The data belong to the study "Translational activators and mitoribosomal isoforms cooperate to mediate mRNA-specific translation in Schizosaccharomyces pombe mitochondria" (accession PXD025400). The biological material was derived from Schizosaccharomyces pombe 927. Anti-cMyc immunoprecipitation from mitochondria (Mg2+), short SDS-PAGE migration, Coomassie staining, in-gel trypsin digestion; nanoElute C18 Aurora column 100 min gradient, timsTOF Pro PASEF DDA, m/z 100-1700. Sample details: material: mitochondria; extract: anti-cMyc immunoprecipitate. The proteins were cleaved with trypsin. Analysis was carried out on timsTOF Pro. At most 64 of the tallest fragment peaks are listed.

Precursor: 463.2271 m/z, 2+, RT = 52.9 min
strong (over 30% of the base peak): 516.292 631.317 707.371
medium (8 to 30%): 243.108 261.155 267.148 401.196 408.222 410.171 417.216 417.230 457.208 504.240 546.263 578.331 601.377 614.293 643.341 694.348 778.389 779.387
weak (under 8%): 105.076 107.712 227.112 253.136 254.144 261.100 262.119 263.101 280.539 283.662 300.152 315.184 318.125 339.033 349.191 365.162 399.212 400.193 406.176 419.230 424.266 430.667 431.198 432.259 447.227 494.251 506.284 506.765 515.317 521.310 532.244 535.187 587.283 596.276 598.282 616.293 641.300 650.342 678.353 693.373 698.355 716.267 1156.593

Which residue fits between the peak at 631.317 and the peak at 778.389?
Subtraction gives 147.072, which matches the residue mass of phenylalanine (F) (147.068).

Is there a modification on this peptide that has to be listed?
No, none.

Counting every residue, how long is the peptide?
Length: 8 residues.

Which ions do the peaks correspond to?
417.22 -> y4, 516.29 -> y5, 631.32 -> y6, 778.39 -> y7, 410.17 -> b3, 399.21 -> y4-18, 400.19 -> y4-17, 614.29 -> y6-17, 267.15 -> a2, 243.11 -> int(GGQ)

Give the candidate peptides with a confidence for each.
FFDVGGQR (0.98)

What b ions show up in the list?
b3.